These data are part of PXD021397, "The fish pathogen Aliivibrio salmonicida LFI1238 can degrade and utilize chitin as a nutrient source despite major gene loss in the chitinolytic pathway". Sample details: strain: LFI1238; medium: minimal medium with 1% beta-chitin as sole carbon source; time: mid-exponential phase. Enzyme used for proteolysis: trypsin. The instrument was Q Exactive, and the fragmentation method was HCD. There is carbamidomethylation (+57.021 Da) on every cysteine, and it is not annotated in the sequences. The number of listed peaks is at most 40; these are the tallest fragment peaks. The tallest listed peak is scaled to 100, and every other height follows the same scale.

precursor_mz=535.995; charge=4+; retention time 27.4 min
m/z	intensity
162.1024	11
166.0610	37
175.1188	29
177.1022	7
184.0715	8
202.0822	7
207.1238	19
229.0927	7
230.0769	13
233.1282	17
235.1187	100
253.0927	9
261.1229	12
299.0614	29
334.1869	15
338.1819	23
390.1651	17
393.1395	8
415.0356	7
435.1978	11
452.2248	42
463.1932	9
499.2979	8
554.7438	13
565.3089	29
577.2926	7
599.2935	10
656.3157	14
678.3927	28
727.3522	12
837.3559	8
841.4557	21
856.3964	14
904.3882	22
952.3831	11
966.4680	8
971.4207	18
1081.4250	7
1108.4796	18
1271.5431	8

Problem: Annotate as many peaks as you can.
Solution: y1 (175.1188) | y2 (338.1819) | y3 (452.2248) | y4 (599.2935) | y5 (656.3157) | y6 (727.3522) | y7 (856.3964) | y8 (971.4207) | y9 (1108.4796) | y9^2+ (554.7438) | y10 (1271.5431) | y14^2+ (904.3882) | b3 (334.1869) | y3-NH3 (435.1978) | internal PYE (390.1651) | internal PYEFYH (837.3559)

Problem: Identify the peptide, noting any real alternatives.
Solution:
1) VPHPYEFYHDEAGFNYR (very high)

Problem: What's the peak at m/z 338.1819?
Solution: The peak at m/z 338.1819 comes from y2, that is, the last 2 residues (YR), charge 1+.